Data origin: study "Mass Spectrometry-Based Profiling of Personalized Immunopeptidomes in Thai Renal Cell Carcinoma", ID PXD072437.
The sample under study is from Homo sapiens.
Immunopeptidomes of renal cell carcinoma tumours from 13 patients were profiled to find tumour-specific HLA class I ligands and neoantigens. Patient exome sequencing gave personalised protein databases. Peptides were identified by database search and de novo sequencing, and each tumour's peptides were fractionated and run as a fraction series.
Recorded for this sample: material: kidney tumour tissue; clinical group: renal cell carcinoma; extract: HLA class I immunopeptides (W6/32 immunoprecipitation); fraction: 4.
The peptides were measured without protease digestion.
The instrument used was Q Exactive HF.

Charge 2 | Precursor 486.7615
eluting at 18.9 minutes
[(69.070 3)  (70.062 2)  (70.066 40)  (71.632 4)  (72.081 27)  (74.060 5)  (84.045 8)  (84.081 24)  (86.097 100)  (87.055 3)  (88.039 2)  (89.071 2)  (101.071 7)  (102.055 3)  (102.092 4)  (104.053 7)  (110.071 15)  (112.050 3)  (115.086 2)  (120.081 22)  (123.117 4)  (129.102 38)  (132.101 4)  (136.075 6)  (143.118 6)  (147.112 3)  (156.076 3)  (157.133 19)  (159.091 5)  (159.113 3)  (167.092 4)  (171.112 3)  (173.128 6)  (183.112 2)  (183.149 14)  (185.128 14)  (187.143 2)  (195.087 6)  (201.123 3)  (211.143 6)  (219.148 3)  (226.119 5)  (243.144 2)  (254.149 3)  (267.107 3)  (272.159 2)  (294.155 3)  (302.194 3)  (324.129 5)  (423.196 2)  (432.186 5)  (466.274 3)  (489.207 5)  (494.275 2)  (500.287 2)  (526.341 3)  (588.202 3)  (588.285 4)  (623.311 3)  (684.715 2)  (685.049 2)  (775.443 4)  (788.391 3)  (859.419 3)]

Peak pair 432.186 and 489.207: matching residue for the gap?
Observed difference: 57.021. Matching residue: glycine (G). Residue mass: 57.021.

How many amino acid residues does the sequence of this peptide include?
Number of residues: 9.

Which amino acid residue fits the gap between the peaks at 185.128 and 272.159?
Peak-to-peak difference 87.031; matches serine (S), residue mass 87.032.

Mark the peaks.
432.19: y3 +HEF
489.21: y4 +G
788.39: y7 +SLV
185.13: b2 +IA
272.16: b3 +S
254.15: b3-H2O
157.13: a2
167.09: int GH-CO
173.13: int SL-CO
183.11: int SL-H2O
195.09: int GH
201.12: int SL
267.11: int HE
294.16: int VGH
324.13: int GHE
423.20: int VGHE
72.08: imm(V)
84.05: imm(E-H2O)
86.10: imm(L/I)
102.06: imm(E)
110.07: imm(H)
120.08: imm(F)

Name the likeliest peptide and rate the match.
IASLVGHEF 0.99

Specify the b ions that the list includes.
b2 and b3.